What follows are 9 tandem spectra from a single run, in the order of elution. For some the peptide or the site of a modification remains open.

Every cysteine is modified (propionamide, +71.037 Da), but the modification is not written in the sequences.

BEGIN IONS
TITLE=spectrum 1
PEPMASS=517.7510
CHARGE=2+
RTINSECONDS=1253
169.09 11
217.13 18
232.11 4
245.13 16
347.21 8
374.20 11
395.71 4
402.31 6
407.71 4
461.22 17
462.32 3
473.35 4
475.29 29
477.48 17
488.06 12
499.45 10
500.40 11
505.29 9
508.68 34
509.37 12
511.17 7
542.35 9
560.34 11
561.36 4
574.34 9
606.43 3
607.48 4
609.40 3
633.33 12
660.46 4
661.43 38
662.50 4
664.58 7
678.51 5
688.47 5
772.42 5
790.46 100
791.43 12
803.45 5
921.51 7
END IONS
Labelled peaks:
| m/z | ion |
|---|---|
| 217.13 | a2 |
| 232.11 | y2 |
| 245.13 | b2 |
| 347.21 | y3 |
| 374.20 | b3 |
| 395.71 | y7^2 |
| 461.22 | b4 |
| 462.32 | b4 M+1 |
| 475.29 | y4 |
| 508.68 | precursor-H2O^2 |
| 542.35 | b5-H2O |
| 560.34 | b5 |
| 561.36 | b5 M+1 |
| 574.34 | y5 |
| 660.46 | a6 |
| 661.43 | y6 |
| 662.50 | y6 M+1 |
| 688.47 | b6 |
| 772.42 | y7-H2O |
| 790.46 | y7 |
| 791.43 | y7 M+1 |
| 803.45 | b7 |
| 921.51 | y8 |
Proposed peptide: IMESVQDGR (0.99)
Modifications: none; Calculated monoisotopic mass: 1033.4862 Da; Precursor mass error: +1.2 ppm; Intensity explained: 72%; Bonds covered: 7 of 8; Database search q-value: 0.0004; Observed mass: 1033.487 Da

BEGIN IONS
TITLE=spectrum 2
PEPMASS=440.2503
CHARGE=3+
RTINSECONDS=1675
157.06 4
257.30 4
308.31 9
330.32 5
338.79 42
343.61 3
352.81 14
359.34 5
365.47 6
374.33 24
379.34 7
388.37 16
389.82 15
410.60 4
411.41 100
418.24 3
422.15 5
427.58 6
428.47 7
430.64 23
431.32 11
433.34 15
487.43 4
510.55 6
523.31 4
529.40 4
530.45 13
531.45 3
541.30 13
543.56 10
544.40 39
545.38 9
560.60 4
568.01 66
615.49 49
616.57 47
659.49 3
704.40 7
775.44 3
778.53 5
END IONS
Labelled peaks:
| m/z | ion |
|---|---|
| 157.06 | a2 |
| 308.31 | y6^2 |
| 352.81 | b6^2 |
| 359.34 | y3 |
| 388.37 | b7^2 |
| 389.82 | y7^2 |
| 411.41 | y11^3 |
| 487.43 | y4 |
| 510.55 | y9^2 |
| 523.31 | b5-H2O |
| 530.45 | b10^2 |
| 541.30 | b5 |
| 544.40 | y5 |
| 545.38 | y5 M+1 |
| 568.01 | y10^2 |
| 615.49 | y6 |
| 704.40 | b6 |
| 775.44 | b7 |
| 778.53 | y7 |
Proposed peptide: SPDKIYAGQVIK (0.99)
Modifications: none; Calculated monoisotopic mass: 1317.7293 Da; Precursor mass error: -0.1 ppm; Intensity explained: 62%; Bonds covered: 9 of 11; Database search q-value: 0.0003; Observed mass: 1317.729 Da

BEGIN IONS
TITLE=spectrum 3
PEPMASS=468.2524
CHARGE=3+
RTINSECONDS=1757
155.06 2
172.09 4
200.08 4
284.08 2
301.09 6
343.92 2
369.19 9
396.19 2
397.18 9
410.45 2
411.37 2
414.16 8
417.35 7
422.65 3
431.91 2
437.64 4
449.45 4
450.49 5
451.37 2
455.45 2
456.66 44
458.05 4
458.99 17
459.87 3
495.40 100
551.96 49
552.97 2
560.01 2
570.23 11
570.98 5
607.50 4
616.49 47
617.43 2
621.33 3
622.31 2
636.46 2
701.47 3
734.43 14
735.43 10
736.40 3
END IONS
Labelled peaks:
| m/z | ion |
|---|---|
| 172.09 | b2 |
| 284.08 | b3-NH3 |
| 301.09 | b3 |
| 343.92 | y6^2 |
| 396.19 | b4-H2O |
| 397.18 | b4-NH3 |
| 414.16 | b4 |
| 417.35 | y7^2 |
| 495.40 | y9^2 |
| 551.96 | y10^2 |
| 570.23 | b6 |
| 616.49 | y11^2 |
Proposed peptide: GNEIGVFTGKQPR (0.90)
Modifications: none; Calculated monoisotopic mass: 1401.7365 Da; Precursor mass error: -0.8 ppm; Intensity explained: 61%; Bonds covered: 5 of 12; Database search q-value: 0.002; Observed mass: 1401.735 Da

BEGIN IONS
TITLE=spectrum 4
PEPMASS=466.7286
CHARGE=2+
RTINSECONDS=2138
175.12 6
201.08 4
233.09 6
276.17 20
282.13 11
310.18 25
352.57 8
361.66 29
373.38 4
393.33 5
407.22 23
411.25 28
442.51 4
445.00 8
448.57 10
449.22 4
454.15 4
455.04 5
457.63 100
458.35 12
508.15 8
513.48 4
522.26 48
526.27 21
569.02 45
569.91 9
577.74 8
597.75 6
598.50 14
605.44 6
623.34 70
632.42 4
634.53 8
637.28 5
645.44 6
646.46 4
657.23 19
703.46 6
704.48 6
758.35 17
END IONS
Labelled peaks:
| m/z | ion |
|---|---|
| 175.12 | y1 |
| 276.17 | y2 |
| 282.13 | a3 |
| 310.18 | b3 |
| 361.66 | y6^2 |
| 393.33 | b4-H2O |
| 407.22 | y3 |
| 411.25 | b4 |
| 457.63 | precursor-H2O^2 |
| 508.15 | b5-H2O |
| 522.26 | y4 |
| 526.27 | b5 |
| 623.34 | y5 |
| 657.23 | b6 |
| 758.35 | b7 |
Proposed peptide: [Gln->pyro-Glu]-QVVTDMTR (0.99)
Modifications: cyclisation to pyroglutamate on the N-terminus; Calculated monoisotopic mass: 931.4433 Da; Precursor mass error: -0.7 ppm; Intensity explained: 69%; Bonds covered: 6 of 7; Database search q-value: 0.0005; Observed mass: 931.443 Da

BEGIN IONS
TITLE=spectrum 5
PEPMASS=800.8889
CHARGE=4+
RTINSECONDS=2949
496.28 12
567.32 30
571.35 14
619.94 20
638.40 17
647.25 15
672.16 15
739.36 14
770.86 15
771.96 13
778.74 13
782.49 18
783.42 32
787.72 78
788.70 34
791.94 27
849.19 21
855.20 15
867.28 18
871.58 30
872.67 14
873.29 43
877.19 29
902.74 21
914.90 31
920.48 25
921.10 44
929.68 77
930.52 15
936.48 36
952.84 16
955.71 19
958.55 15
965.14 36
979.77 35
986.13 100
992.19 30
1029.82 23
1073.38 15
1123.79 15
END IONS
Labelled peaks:
| m/z | ion |
|---|---|
| 496.28 | y4 |
| 567.32 | y5 |
| 571.35 | b5 |
| 638.40 | y6 |
| 739.36 | y7 |
| 770.86 | b15^2 |
| 787.72 | y15^2 |
| 867.28 | y9 |
| 920.48 | y18-H2O^2 or y27^3 |
| 929.68 | y18^2 |
| 955.71 | b9 |
| 965.14 | y19^2 |
| 992.19 | y29^3 |
| 1029.82 | y20^2 |
| 1073.38 | y21^2 |
| 1123.79 | y22^2 |
Proposed peptide: VQTLEGPVMTSEAPVSFEKESSGATAATM[Oxidation]TK (0.99)
Modifications: oxidation on M29; Calculated monoisotopic mass: 3199.5265 Da; Precursor mass error: +0.0 ppm; Intensity explained: 40%; Bonds covered: 14 of 30; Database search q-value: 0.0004; Observed mass: 3199.526 Da

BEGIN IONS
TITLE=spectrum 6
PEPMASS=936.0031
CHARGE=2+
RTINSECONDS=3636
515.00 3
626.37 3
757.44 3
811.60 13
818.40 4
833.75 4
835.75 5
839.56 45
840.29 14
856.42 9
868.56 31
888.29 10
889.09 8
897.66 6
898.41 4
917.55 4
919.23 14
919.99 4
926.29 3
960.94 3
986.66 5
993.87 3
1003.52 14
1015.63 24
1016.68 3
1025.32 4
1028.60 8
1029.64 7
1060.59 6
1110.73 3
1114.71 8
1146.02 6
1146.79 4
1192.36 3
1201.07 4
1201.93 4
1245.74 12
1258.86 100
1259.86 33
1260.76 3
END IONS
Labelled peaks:
| m/z | ion |
|---|---|
| 626.37 | b6 |
| 757.44 | b7 |
| 811.60 | y8 |
| 839.56 | b8-NH3 |
| 856.42 | b8 |
| 868.56 | y9 |
| 986.66 | b9-NH3 |
| 1003.52 | b9 |
| 1015.63 | y10 |
| 1016.68 | y10 M+1 |
| 1060.59 | b10 |
| 1114.71 | y11 |
| 1245.74 | y12 |
Proposed peptide: NAQQAIMVFGPVQAAVAR (0.90)
Modifications: none; Calculated monoisotopic mass: 1869.9883 Da; Precursor mass error: +1.8 ppm; Intensity explained: 40%; Bonds covered: 5 of 17; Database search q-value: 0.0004; Observed mass: 1869.992 Da

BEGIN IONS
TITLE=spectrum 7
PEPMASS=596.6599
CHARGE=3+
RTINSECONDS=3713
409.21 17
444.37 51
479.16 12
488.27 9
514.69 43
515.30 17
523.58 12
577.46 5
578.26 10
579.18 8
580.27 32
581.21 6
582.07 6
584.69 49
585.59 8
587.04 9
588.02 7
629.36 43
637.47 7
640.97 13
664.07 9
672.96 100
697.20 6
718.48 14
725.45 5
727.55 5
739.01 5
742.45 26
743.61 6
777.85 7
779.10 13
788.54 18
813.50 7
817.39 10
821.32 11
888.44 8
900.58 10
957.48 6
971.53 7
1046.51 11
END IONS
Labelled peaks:
| m/z | ion |
|---|---|
| 409.21 | b7^2 |
| 444.37 | y4 |
| 479.16 | b9-H2O^2 |
| 488.27 | b9^2 |
| 514.69 | b10-H2O^2 |
| 515.30 | y5 |
| 523.58 | b10^2 |
| 580.27 | b11^2 |
| 629.36 | y6 |
| 637.47 | b12^2 |
| 664.07 | y13^2 or b13-H2O^2 |
| 672.96 | b13^2 |
| 718.48 | b6 |
| 725.45 | y7-NH3 |
| 742.45 | y7 |
| 743.61 | y7 M+1 |
| 777.85 | b15^2 |
| 813.50 | y8 |
| 817.39 | b7 |
| 821.32 | b16^2 or y16-H2O^2 |
| 888.44 | b8 |
| 900.58 | y9 |
| 957.48 | b9-H2O |
| 971.53 | y10 |
| 1046.51 | b10 |
Proposed peptide: QGLYQQVASALNAPISK (0.99)
Modifications: none; Calculated monoisotopic mass: 1786.9577 Da; Precursor mass error: +0.1 ppm; Intensity explained: 74%; Bonds covered: 9 of 16; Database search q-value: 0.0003; Observed mass: 1786.958 Da

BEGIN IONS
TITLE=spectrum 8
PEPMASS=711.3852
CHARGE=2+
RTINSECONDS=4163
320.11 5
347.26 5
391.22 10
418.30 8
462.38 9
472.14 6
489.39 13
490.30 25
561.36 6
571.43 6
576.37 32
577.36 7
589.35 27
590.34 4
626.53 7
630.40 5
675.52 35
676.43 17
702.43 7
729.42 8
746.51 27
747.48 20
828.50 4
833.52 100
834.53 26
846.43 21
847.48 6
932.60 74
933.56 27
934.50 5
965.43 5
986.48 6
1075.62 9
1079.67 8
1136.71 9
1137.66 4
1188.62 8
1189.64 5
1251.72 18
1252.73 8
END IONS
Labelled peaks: no assignments
Proposed peptide: no confident match
Observed mass: 1420.756 Da

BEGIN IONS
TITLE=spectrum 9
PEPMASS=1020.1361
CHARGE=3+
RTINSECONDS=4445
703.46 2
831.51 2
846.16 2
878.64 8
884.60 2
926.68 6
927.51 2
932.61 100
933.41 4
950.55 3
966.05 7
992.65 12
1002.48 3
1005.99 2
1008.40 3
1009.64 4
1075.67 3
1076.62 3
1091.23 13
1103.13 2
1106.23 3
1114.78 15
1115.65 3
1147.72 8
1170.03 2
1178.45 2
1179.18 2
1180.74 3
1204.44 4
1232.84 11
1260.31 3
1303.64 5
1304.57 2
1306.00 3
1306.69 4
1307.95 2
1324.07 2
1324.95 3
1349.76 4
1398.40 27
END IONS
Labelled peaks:
| m/z | ion |
|---|---|
| 703.46 | b6 |
| 831.51 | b7 |
| 878.64 | y15^2 |
| 966.05 | b17^2 |
| 992.65 | y17^2 |
| 1075.67 | b9 |
| 1114.78 | y19^2 |
| 1178.45 | y20^2 |
| 1180.74 | b21^2 |
| 1260.31 | y21^2 |
| 1303.64 | b11 |
| 1304.57 | b11 M+1 |
| 1324.07 | y22^2 |
Proposed peptide: NVVVQYQPFPMPSSLENNPAFMM[Oxidation]DMR (0.30) / NVVVQYQPFPMPSSLENNPAFM[Oxidation]MDMR (0.30) / NVVVQYQPFPMPSSLENNPAFMMDM[Oxidation]R (0.30)
Observed mass: 3057.386 Da

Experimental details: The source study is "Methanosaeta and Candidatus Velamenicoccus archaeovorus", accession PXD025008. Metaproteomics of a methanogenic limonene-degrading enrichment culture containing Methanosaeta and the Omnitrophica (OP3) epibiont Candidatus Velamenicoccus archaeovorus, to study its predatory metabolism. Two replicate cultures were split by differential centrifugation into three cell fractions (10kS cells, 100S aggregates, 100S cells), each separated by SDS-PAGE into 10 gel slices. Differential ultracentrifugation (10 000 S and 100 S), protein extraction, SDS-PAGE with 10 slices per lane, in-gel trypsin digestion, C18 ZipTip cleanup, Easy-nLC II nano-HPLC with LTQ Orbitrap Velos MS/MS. Enzymatic digestion was performed using trypsin. These are CID spectra acquired on LTQ Orbitrap Velos. Fragment m/z values are accurate only to about 0.5.